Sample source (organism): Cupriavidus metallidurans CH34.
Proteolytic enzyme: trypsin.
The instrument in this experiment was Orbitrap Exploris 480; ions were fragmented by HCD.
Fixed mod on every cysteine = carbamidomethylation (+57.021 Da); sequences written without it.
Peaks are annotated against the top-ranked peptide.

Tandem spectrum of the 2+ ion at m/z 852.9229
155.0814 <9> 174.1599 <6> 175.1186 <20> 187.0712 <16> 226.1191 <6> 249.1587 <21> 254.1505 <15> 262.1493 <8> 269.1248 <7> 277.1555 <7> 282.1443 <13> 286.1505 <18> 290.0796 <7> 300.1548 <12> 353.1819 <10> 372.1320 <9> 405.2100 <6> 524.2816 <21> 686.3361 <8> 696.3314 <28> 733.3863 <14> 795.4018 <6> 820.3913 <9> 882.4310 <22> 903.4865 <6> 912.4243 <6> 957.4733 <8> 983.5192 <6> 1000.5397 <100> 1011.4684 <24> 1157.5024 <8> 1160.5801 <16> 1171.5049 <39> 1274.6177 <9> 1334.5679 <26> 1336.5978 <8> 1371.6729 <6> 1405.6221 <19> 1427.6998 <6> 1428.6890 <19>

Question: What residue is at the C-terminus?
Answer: Arginine (R).

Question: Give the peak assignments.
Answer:
175.12 y1+
405.21 y3+
733.39 y6+
903.49 y8+
1000.54 y9+
1160.58 y10+
1274.62 y11+
1371.67 y12+
686.34 y12++
1428.69 y13+
277.16 b2+
286.15 y2-H2O+
983.52 y9-NH3+
249.16 a2+
155.08 internal GP
269.12 internal GPN
372.13 internal PNC

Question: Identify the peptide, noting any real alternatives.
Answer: IYGPNCPGLTNITER [firm]
Looks chimeric with: EGIAYCESVGDYVSR (2+, m/z 852.88): b2+ 187.07, y2+ 262.15, b3+ 300.15, y4+ 524.28, y6+ 696.33, y7+ 795.40, y8+ 882.43, y10+ 1171.50, y11+ 1334.57